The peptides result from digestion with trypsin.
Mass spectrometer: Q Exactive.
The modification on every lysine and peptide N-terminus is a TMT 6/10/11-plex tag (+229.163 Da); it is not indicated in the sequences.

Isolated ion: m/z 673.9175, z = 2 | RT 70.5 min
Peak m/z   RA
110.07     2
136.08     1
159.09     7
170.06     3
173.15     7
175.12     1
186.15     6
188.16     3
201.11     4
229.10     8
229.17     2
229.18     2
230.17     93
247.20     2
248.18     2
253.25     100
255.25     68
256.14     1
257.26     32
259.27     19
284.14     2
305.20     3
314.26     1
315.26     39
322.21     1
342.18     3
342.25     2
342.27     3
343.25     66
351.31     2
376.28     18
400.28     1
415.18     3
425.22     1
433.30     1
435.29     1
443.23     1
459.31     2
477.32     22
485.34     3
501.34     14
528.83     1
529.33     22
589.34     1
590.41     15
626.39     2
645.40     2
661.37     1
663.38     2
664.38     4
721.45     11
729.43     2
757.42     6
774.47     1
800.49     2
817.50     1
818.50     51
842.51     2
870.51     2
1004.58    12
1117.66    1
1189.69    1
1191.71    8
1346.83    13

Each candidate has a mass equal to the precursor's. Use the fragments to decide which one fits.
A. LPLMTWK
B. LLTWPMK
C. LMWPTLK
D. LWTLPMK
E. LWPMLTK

E fits best. Matched b and y ions per candidate: 3 for A, 3 for B, 5 for C, 5 for D and 11 for E.

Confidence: very strong, 99%
Peak assignments:
159.09 immonium W
201.11 int(PM-CO)
229.10 int(PM)
230.17 cleaved tag
256.14 int(WP-CO)
284.14 int(WP)
315.26 a1
342.18 int(PML)
343.25 b1
376.28 y1
415.18 int(WPM)
443.23 int(PMLT)
459.31 y2-H2O
477.32 y2
501.34 a2
529.33 b2
590.41 y3
626.39 b3
721.45 y4
729.43 a4
757.42 b4
800.49 y5-H2O
818.50 y5
842.51 a5
870.51 b5
1004.58 y6
1346.83 parent